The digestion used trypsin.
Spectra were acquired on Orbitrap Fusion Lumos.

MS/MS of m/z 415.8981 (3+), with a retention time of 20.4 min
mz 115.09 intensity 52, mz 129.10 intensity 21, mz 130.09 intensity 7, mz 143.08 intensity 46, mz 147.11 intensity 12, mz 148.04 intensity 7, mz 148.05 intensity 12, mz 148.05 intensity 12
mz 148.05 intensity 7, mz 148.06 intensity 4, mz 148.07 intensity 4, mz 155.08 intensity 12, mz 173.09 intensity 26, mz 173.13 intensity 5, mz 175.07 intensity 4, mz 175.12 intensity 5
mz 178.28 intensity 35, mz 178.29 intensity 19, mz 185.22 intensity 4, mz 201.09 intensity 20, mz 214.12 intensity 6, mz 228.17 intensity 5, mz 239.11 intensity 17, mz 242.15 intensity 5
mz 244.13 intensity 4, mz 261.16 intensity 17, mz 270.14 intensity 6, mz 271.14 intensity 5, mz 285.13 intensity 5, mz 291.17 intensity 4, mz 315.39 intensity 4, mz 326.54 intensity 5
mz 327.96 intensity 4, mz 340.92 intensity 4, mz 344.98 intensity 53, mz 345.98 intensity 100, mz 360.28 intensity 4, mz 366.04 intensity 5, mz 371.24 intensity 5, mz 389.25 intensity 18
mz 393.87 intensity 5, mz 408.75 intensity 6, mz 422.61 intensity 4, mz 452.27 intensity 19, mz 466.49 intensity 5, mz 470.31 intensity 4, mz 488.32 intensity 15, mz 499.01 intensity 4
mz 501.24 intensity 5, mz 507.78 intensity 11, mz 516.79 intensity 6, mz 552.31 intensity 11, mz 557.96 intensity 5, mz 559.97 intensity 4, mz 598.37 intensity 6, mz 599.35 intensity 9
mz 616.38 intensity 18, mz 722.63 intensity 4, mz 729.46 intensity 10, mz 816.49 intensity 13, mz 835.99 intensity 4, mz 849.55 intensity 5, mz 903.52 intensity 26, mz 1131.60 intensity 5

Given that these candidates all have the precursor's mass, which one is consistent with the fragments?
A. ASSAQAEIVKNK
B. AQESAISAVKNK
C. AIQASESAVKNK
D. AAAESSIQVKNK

Which one? D, AAAESSIQVKNK.

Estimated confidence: secure
Explained peaks: y1 (147.11); y2 (261.16); y3 (389.25); y4 (488.32); y5 (616.38); y6 (729.46); y7 (816.49); y7^2 (408.75); y8 (903.52); y8^2 (452.27); y9^2 (516.79); y10^2 (552.31); b2 (143.08); b3 (214.12); y1-18 (129.10); y1-17 (130.09); y2-17 (244.13); y3-18 (371.24); y4-18 (470.31); y5-17 (599.35); y9-18^2 (507.78); a2 (115.09)